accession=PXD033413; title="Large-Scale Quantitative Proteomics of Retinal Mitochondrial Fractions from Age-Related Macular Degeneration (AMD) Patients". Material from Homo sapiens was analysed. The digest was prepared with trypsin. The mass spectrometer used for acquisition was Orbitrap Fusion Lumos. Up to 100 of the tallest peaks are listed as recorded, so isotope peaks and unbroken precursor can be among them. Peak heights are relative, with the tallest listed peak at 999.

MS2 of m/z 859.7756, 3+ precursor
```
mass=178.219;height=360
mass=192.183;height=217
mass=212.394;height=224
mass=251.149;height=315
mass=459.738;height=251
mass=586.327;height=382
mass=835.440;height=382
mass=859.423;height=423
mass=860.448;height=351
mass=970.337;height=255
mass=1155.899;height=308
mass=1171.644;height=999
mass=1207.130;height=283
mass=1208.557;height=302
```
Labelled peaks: 1171.644: y11, 586.327: y11++, 251.149: b2, 835.440: b7
Peptide matches:
1. HLLLNEDPLNSC[+57.0215]PPLMVVATTSR (confidence 60%)